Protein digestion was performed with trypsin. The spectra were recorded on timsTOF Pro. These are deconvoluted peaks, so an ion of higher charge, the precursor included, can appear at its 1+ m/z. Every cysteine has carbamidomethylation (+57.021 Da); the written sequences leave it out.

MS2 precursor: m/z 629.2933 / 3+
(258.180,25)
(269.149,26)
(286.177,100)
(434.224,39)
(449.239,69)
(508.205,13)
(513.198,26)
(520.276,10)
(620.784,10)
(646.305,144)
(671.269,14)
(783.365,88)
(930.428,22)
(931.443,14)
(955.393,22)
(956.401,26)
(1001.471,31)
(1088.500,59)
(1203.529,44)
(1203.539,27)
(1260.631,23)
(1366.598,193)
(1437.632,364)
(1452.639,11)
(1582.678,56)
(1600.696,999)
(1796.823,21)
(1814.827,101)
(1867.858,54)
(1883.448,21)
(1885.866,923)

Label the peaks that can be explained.
434.224 = y4, 646.305 = y6 +PD, 783.365 = y7 +H, 930.428 = y8 +F, 1001.471 = y9 +A, 1088.500 = y10 +S, 1203.529 = y11 +D, 1366.598 = y12 +Y, 1437.632 = y13 +A, 1600.696 = y14 +Y, 1814.827 = y15 +K(hib), 286.177 = b2 +AK(hib), 449.239 = b3 +Y, 520.276 = b4 +A, 620.784 = b10 2+, 1452.639 = b12 +PD, 1582.678 = y14-H2O, 1796.823 = y15-H2O, 269.149 = b2-NH3, 258.180 = a2, 1885.866 = precursor, 513.198 = int YAYD

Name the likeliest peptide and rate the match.
AK(hib)YAYDSAFHPDTGEK
Match probability: 0.90